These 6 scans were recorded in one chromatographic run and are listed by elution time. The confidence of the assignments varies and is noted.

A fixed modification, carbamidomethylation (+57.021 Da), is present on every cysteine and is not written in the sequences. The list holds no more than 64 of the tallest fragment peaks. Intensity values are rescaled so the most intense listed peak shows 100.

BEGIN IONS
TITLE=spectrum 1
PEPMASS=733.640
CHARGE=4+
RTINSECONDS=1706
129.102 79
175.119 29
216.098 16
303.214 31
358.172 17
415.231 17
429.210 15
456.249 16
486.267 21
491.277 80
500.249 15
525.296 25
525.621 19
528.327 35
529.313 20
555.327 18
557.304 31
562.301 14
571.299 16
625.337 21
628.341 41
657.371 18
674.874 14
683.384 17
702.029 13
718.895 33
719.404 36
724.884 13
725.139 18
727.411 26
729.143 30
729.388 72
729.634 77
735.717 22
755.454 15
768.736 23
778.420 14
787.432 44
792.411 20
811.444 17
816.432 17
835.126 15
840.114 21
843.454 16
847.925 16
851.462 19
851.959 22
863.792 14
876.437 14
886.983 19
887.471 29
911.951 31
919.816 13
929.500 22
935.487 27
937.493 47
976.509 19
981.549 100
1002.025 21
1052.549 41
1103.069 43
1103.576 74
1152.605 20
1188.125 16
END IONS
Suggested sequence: KSGAAAAAVTTETAQHAQGAKPQVQ[Deamidated]PQKR
Confidence in the match: tentative, 45%
Alternative assignments: KSGAAAAAVTTETAQHAQGAKPQ[Deamidated]VQPQKR (tentative, 45%); KSGAAAAAVTTETAQHAQGAKPQVQPQ[Deamidated]KR (speculative, 5%)
Too few site-determining ions to place the modification firmly.
Fragment assignments (top candidate): [(175.119, "y1"), (303.214, "y2"), (528.327, "y4"), (657.371, "y5"), (981.549, "y8"), (491.277, "y8^2"), (555.327, "y9^2"), (683.384, "y12^2"), (718.895, "y13^2"), (787.432, "y14^2"), (525.296, "y14^3"), (851.462, "y15^2"), (886.983, "y16^2"), (937.493, "y17^2"), (625.337, "y17^3"), (1002.025, "y18^2"), (1052.549, "y19^2"), (702.029, "y19^3"), (1103.069, "y20^2"), (735.717, "y20^3"), (1152.605, "y21^2"), (768.736, "y21^3"), (1188.125, "y22^2"), (792.411, "y22^3"), (415.231, "b5"), (486.267, "b6"), (557.304, "b7"), (628.341, "b8"), (727.411, "b9"), (929.500, "b11"), (847.925, "b18^2"), (876.437, "b19^2"), (911.951, "b20^2"), (919.816, "b28^3"), (674.874, "y12-17^2"), (456.249, "b11-18^2"), (571.299, "b13-18^2"), (729.143, "prec-18^4"), (729.388, "prec-17^4"), (216.098, "internal SGA"), (729.634, "prec-17^4 iso1"), (851.959, "y15^2 iso1"), (1103.576, "y20^2 iso1")]

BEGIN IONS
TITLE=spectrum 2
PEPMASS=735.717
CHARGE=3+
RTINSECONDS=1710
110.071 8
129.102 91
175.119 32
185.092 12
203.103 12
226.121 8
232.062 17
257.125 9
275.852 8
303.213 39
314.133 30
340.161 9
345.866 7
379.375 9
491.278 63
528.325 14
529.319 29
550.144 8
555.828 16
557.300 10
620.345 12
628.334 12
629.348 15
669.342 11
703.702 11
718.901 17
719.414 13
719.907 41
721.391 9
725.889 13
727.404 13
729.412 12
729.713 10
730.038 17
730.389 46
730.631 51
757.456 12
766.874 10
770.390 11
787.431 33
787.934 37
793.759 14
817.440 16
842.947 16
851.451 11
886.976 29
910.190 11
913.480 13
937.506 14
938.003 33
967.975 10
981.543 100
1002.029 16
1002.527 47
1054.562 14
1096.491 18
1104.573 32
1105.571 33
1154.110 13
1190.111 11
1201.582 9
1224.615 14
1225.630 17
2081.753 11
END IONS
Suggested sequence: TTETAQHAQGAKPQVQ[Deamidated]PQKR
Confidence in the match: tentative, 50%
Alternative assignments: TTETAQHAQGAKPQ[Deamidated]VQPQKR (speculative, 35%); TTETAQHAQGAKPQVQPQ[Deamidated]KR (speculative, 15%)
Too few site-determining ions to place the modification firmly.
Fragment assignments (top candidate): [(175.119, "y1"), (303.213, "y2"), (528.325, "y4"), (981.543, "y8"), (491.278, "y8^2"), (718.901, "y13^2"), (787.431, "y14^2"), (851.451, "y15^2"), (886.976, "y16^2"), (937.506, "y17^2"), (1002.029, "y18^2"), (203.103, "b2"), (1096.491, "b11"), (1224.615, "b12"), (842.947, "y15-17^2"), (185.092, "b2-18"), (314.133, "b3-18"), (729.713, "prec-18^3"), (730.038, "prec-17^3"), (257.125, "internal AQG"), (110.071, "H immonium"), (787.934, "y14^2 iso1")]

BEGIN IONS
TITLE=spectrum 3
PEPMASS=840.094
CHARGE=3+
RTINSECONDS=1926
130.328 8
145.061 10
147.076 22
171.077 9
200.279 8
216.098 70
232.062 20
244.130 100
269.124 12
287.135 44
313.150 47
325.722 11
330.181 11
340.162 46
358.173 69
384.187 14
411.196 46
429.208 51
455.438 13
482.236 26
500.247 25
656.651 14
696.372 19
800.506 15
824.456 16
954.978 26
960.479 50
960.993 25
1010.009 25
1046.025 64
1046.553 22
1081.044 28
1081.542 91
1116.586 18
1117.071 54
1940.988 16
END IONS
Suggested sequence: SGAAAAAVTTETAQHAQGAKPQVQPQ
Confidence in the match: good, 90%
Fragment assignments: [(147.076, "y1"), (244.130, "y2"), (696.372, "y6"), (824.456, "y7"), (1010.009, "y19^2"), (1081.044, "y21^2"), (1116.586, "y22^2"), (145.061, "b2"), (216.098, "b3"), (287.135, "b4"), (358.173, "b5"), (429.208, "b6"), (500.247, "b7"), (960.479, "b21^2"), (269.124, "b4-18"), (340.162, "b5-18"), (411.196, "b6-18"), (482.236, "b7-18")]

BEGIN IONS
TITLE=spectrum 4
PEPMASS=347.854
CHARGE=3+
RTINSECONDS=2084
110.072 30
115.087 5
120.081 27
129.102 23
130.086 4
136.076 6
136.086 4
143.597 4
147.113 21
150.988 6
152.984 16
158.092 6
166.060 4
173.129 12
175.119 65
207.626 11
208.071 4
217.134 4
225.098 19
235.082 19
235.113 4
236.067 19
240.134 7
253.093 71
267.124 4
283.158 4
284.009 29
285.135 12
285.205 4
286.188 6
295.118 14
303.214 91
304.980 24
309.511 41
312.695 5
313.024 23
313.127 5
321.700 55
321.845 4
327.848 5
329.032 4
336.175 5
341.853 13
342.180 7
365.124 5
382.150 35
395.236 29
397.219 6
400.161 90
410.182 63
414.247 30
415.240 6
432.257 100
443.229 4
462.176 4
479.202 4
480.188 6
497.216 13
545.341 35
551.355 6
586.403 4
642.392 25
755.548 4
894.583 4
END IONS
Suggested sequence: DHFPLEKR
Confidence in the match: firm, 99%
Fragment assignments: [(175.119, "y1"), (303.214, "y2"), (432.257, "y3"), (545.341, "y4"), (642.392, "y5"), (321.700, "y5^2"), (395.236, "y6^2"), (309.511, "y7^3"), (253.093, "b2"), (400.161, "b3"), (497.216, "b4"), (158.092, "y1-17"), (285.205, "y2-18"), (286.188, "y2-17"), (143.597, "y2-17^2"), (414.247, "y3-18"), (207.626, "y3-18^2"), (312.695, "y5-18^2"), (235.082, "b2-18"), (382.150, "b3-18"), (479.202, "b4-18"), (225.098, "a2"), (341.853, "prec-18^3"), (342.180, "prec-17^3"), (285.135, "internal HF"), (110.072, "H immonium"), (120.081, "F immonium")]

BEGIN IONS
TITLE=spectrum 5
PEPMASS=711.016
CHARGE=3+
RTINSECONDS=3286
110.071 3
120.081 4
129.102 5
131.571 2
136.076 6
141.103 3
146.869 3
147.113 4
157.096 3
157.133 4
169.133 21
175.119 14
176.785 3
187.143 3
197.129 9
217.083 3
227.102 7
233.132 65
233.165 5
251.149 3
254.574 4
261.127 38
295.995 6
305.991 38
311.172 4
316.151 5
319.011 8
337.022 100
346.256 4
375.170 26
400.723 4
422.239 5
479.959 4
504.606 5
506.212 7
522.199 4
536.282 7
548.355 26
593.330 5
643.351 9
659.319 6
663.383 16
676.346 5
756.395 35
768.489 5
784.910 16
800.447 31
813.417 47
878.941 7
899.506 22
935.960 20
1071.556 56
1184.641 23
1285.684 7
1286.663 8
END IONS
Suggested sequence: M[Oxidation]LNMGGPETLGDVHDFLLR
Confidence in the match: firm, 99%
Fragment assignments: [(175.119, "y1"), (548.355, "y4"), (663.383, "y5"), (800.447, "y6"), (400.723, "y6^2"), (899.506, "y7"), (1071.556, "y9"), (536.282, "y9^2"), (1184.641, "y10"), (1285.684, "y11"), (643.351, "y11^2"), (756.395, "y13^2"), (784.910, "y14^2"), (813.417, "y15^2"), (878.941, "y16^2"), (935.960, "y17^2"), (261.127, "b2"), (375.170, "b3"), (506.212, "b4"), (197.129, "b2-64"), (311.172, "b3-64"), (233.132, "a2"), (227.102, "internal PE"), (110.071, "H immonium"), (120.081, "F immonium")]

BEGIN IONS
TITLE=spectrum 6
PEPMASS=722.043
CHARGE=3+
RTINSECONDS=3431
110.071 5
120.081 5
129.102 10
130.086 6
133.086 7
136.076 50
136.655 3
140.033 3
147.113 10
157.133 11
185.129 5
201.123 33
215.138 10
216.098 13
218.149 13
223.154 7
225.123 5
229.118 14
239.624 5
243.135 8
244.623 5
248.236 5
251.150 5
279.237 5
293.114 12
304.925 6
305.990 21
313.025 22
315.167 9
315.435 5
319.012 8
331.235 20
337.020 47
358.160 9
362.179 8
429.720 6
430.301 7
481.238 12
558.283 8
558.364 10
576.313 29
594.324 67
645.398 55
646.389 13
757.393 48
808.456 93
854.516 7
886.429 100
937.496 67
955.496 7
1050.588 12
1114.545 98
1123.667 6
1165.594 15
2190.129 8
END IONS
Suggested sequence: HIETLYELDIEYSQVLAK
Confidence in the match: firm, 99%
Fragment assignments: [(147.113, "y1"), (218.149, "y2"), (331.235, "y3"), (430.301, "y4"), (558.364, "y5"), (645.398, "y6"), (808.456, "y7"), (937.496, "y8"), (1050.588, "y9"), (1165.594, "y10"), (251.150, "b2"), (481.238, "b4"), (594.324, "b5"), (757.393, "b6"), (886.429, "b7"), (1114.545, "b9"), (129.102, "y1-18"), (130.086, "y1-17"), (201.123, "y2-17"), (362.179, "b3-18"), (576.313, "b5-18"), (223.154, "a2"), (157.133, "internal LA-28"), (185.129, "internal LA"), (215.138, "internal TL"), (216.098, "internal SQ"), (225.123, "internal IE-18"), (229.118, "internal LD"), (243.135, "internal IE"), (293.114, "internal YE"), (315.167, "internal SQV"), (358.160, "internal ELD"), (110.071, "H immonium"), (136.076, "Y immonium")]

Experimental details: Source organism: Homo sapiens. Fragmentation method: HCD.